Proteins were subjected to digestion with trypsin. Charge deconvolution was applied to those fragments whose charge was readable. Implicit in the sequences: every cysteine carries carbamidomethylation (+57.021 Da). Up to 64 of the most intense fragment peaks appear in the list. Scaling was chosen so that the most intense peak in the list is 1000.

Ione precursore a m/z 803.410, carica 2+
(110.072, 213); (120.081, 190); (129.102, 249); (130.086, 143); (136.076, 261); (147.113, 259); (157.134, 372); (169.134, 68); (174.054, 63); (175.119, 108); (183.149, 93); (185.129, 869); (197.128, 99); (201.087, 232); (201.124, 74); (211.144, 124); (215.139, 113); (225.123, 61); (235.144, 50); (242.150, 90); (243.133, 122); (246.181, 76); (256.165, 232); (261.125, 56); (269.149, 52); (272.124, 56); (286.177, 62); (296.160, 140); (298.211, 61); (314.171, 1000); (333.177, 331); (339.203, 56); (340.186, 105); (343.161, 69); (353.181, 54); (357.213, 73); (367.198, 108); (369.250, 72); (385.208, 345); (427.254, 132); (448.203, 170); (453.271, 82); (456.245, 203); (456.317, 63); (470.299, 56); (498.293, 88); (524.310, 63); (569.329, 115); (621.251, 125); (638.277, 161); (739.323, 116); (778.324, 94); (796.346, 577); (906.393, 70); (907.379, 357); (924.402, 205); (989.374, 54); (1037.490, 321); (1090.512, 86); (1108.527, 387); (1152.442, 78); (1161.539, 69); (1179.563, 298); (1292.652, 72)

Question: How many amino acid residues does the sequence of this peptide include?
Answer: It has 15 residues.

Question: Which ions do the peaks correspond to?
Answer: 129.102 y1-H2O+ | 130.086 y1-NH3+ | 147.113 y1+ | 157.134 a2+ | 185.129 b2+ | 201.087 internal AE | 215.139 internal EL-CO | 225.123 internal EL-H2O | 242.150 internal LQ | 243.133 internal EL | 256.165 internal LAA | 286.177 a3+ | 296.160 b3-H2O+ | 314.171 b3+ | 333.177 y3+ | 369.250 internal LAAL | 385.208 internal AELA | 427.254 b4+ | 448.203 y4+ | 470.299 a5+ | 498.293 b5+ | 569.329 b6+ | 621.251 y5-NH3+ | 638.277 y5+ | 739.323 y6+ | 796.346 y7+ | 906.393 y8-H2O+ | 907.379 y8-NH3+ | 924.402 y8+ | 1037.490 y9+ | 1090.512 y10-H2O+ | 1108.527 y10+ | 1179.563 y11+ | 1292.652 y12+

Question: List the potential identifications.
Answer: IAELAALQGTW(kyn)DGEK (good, 90%)